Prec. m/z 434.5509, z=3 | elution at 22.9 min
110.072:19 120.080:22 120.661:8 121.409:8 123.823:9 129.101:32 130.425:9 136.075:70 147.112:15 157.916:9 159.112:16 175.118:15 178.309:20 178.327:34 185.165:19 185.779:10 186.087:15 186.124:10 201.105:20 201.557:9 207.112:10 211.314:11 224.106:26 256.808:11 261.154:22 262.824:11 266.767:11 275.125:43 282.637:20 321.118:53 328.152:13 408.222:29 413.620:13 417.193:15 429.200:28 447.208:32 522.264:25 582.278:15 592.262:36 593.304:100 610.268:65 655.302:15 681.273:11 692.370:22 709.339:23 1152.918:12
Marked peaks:
147.11 y1 +K
261.15 y2 +N
408.22 y3 +F
522.26 y4 +N
593.30 y5 +A
692.37 y6 +V
275.13 b2 +HH
447.21 b4 +AT
224.11 b4++
610.27 b5 +Y
709.34 b6 +V
129.10 y1-H2O
328.15 b3-H2O
429.20 b4-H2O
592.26 b5-H2O
582.28 a5
186.09 int AN
110.07 Imm-H
120.08 Imm-F
136.08 Imm-Y
Sequence: HHATYVANFNK, almost certain
PTMs: none; Elemental formula: C59H84N18O16; Calculated monoisotopic mass: 1300.6313 Da; Intensity explained: 63%; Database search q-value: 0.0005; Precursor neutral mass: 1300.631 Da; Order not shown by the fragments: A3-T4

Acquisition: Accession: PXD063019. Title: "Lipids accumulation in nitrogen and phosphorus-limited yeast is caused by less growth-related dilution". Species in the dataset: Yarrowia lipolytica and Rhodotorula toruloides. The sample: strain: IFO0880; material: cells; method: label-free data-dependent acquisition, Orbitrap Fusion Lumos. Enzyme: trypsin. Tandem mass spectra were obtained by HCD.